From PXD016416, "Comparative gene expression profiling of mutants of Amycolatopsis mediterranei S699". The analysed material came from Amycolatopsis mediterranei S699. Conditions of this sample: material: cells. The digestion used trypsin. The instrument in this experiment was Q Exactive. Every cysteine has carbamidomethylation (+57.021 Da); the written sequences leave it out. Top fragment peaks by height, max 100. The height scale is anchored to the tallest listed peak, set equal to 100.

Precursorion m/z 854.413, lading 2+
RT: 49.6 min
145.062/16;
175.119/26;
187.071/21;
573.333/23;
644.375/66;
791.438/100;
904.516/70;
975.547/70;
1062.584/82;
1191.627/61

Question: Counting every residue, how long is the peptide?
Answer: Peptide length = 17 residues.

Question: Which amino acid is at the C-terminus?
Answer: Residue: arginine (R).

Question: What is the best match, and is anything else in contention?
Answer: SGEGGEESALFAGDLLR 99%

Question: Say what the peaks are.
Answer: b2 = 145.062; y1 = 175.119; int. GE = 187.071; y5 = 573.333; y6 = 644.375; y7 = 791.438; y8 = 904.516; y9 = 975.547; y10 = 1062.584; y11 = 1191.627

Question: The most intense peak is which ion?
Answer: Ion y7 is the peak at m/z 791.438: the last 7 residues (FAGDLLR), charge 1+.

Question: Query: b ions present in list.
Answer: b2.

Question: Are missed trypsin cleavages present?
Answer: No.